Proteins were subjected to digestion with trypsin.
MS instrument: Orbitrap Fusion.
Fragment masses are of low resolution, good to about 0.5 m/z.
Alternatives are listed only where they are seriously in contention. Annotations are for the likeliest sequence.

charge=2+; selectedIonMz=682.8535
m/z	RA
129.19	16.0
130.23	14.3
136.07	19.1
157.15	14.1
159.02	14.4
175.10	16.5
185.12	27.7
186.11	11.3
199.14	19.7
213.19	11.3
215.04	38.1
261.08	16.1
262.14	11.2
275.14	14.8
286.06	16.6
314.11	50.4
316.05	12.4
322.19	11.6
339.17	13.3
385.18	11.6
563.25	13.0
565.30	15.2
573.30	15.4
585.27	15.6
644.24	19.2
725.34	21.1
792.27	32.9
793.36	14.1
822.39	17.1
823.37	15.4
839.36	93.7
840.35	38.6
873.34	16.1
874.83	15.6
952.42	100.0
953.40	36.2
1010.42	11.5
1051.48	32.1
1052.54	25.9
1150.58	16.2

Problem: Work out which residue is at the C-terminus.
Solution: Arginine, written R.

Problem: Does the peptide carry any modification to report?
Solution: Yes, this peptide has carbamidomethylation on C7.

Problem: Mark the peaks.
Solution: 157.15 y1-H2O; 175.10 y1; 215.04 b2; 286.06 a3; 314.11 b3; 322.19 y2; 385.18 a4; 565.30 y5; 725.34 y6; 822.39 y7-NH3; 839.36 y7; 840.35 y7 M+1; 952.42 y8; 953.40 y8 M+1; 1051.48 y9; 1052.54 y9 M+1; 1150.58 y10

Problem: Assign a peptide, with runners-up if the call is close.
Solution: VDVVINC(cam)SGVFR
Confidence in the match: confident

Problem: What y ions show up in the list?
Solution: y1, y2, y5, y6, y7, y8, y9 and y10.

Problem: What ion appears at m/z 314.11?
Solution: Peak at m/z 314.11, assigned b3: the first 3 residues (VDV), charge 1+.

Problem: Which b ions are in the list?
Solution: b2 and b3.